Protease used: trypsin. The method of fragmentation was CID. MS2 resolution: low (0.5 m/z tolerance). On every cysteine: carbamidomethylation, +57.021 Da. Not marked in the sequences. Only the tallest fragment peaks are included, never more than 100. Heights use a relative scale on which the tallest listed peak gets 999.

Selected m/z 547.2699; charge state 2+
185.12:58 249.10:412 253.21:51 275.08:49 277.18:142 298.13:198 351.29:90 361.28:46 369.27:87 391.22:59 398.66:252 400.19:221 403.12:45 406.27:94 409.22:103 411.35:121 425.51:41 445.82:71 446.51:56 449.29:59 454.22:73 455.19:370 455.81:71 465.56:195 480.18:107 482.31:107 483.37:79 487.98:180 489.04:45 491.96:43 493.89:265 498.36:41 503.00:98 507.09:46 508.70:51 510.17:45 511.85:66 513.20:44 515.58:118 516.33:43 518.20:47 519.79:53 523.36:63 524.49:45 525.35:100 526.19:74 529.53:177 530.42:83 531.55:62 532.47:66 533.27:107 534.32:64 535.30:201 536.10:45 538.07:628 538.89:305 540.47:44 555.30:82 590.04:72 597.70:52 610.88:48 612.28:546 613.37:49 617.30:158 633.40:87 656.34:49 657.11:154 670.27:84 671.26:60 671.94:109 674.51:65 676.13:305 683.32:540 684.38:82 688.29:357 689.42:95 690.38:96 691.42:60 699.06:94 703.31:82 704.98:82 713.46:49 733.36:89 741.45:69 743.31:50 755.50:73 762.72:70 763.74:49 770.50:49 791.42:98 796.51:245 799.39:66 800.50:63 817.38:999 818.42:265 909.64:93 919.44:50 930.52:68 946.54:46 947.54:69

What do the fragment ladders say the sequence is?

The precursor is at m/z 547.2699, its charge is 2+, and its neutral mass is 1092.525 Da.

y ladder (C-terminus first), start = water + proton (19.018):
y? 351.29: +332.27 = a gap (residues unknown)
y? 480.18: +128.89 = E
y? 617.30: +137.12 = H
y? 688.29: +70.99 = A
y? 817.38: +129.09 = E
y? 930.52: +113.14 = L/I
What remains between the final y ion and the whole peptide (MH+)? 163.01 = Y

Take a proton (1.007) as the start and read the b series from the N-terminus:
b2 277.18: +276.17 = a gap consistent with E + F, or E + M(+15.99), or L/I + Y
b3 406.27: +129.09 = E
b? 743.31: +337.04 = a gap (residues unknown)
b? 947.54: +204.23 = a gap consistent with F + G, or G + M(+15.99)
How far from the last b ion to MH+ minus water? 127.98 = K/Q

The steps fix YLEAHE{204.23}(K/Q), where a mass stands for residues that they leave open. L stands for leucine or isoleucine, which have the same mass.

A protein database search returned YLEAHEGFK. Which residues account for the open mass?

- GF: calculated 204.090, observed 204.23
Its calculated mass is 1092.524 Da, and the precursor gives 1092.525.

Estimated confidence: almost certain
Assignments: a2 (249.10) | b2 (277.18) | y3 (351.29) | b3 (406.27) | y7++ (409.22) | y4 (480.18) | p-H2O++ (538.07) | y5 (617.30) | y6 (688.29) | y6 M+1 (689.42) | b6 (743.31) | y7-H2O (799.39) | y7 (817.38) | y7 M+1 (818.42) | y8 (930.52) | b8 (947.54)